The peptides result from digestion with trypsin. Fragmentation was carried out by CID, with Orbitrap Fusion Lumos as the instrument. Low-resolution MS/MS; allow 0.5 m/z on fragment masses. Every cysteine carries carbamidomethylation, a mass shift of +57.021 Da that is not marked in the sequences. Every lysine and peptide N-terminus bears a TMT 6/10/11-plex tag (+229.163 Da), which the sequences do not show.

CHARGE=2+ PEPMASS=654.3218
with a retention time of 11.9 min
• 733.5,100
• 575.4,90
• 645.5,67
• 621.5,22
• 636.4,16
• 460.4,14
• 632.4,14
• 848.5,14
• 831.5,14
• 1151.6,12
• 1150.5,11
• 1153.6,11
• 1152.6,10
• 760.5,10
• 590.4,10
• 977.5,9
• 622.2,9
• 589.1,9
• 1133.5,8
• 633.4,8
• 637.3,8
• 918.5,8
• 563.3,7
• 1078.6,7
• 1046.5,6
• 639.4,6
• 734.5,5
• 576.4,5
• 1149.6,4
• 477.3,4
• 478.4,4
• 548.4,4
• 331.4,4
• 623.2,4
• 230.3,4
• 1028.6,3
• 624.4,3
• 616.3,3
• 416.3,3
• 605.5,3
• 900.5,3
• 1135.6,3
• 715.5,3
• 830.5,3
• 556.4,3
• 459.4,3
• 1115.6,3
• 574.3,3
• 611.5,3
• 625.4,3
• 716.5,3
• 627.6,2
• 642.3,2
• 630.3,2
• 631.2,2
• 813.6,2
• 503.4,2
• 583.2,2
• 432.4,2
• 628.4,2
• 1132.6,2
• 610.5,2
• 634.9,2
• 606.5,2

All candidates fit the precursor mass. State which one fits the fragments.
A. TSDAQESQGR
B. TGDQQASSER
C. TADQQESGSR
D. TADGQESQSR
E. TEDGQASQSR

The answer is E. Matched fragment ions of the b and y series: 4 for A, 8 for B, 5 for C, 10 for D and 14 for E.

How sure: near certain, 99%
Fragment assignments: b1 (331.4); a2 (432.4); b2 (460.4); y4 (477.3); y5 (548.4); b3 (575.4); b3 isotope (576.4); b4 (632.4); p-H2O 2+ (645.5); y7-H2O (715.5); y7 (733.5); y7 isotope (734.5); b5 (760.5); b6-H2O (813.6); y8-H2O (830.5); b6 (831.5); y8 (848.5); b7-H2O (900.5); b7 (918.5); y9 (977.5); b8-H2O (1028.6); b8 (1046.5); b9-H2O (1115.6); b9 (1133.5)